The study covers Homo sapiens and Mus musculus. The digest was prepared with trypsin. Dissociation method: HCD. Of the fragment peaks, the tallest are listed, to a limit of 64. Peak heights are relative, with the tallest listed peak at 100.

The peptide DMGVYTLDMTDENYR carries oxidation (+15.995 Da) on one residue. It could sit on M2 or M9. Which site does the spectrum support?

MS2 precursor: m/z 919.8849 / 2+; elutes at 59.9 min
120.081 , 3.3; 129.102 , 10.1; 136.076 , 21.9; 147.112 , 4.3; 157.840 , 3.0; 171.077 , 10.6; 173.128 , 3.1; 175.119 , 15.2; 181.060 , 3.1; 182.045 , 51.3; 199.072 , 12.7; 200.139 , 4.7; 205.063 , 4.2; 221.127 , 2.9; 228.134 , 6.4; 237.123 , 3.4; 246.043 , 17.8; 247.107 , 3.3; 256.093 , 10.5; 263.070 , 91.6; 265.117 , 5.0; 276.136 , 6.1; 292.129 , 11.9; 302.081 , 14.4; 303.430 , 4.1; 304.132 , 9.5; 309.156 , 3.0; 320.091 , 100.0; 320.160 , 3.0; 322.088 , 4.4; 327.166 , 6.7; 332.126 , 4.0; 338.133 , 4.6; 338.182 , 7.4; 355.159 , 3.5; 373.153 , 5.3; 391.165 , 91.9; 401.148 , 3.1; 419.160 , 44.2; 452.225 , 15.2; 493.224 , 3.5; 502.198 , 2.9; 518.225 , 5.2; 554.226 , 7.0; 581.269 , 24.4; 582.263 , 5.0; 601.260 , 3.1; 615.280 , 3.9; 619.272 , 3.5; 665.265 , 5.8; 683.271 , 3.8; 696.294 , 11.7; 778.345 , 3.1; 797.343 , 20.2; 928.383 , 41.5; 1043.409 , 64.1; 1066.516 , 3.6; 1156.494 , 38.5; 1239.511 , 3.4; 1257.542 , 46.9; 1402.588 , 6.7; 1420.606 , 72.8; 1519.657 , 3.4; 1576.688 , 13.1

Position of the modification: M2. Written out: DM[Oxidation]GVYTLDMTDENYR. With the modification on M2 there is a fit to b(2) at 263.070, b(3) at 320.091 and y(11) at 1420.606; with it on M9 there is not.

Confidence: 0.99
Assignments:
| m/z | ion |
|---|---|
| 136.076 | Y immonium |
| 175.119 | y(1) |
| 199.072 | b(2)-CH4SO |
| 205.063 | M[Oxidation]G internal |
| 237.123 | YT-CO internal |
| 247.107 | YT-H2O internal |
| 256.093 | b(3)-CH4SO |
| 263.070 | b(2) |
| 265.117 | YT internal |
| 302.081 | b(3)-H2O |
| 304.132 | M[Oxidation]GV internal |
| 320.091 | b(3) |
| 320.160 | GVY internal |
| 338.182 | y(2) |
| 355.159 | b(4)-CH4SO |
| 391.165 | a(4) |
| 401.148 | b(4)-H2O |
| 419.160 | b(4) |
| 452.225 | y(3) |
| 518.225 | b(5)-CH4SO |
| 581.269 | y(4) |
| 619.272 | b(6)-CH4SO |
| 665.265 | b(6)-H2O |
| 683.271 | b(6) |
| 696.294 | y(5) |
| 778.345 | b(7)-H2O |
| 797.343 | y(6) |
| 928.383 | y(7) |
| 1043.409 | y(8) |
| 1156.494 | y(9) |
| 1257.542 | y(10) |
| 1402.588 | y(11)-H2O |
| 1420.606 | y(11) |
| 1576.688 | y(13) |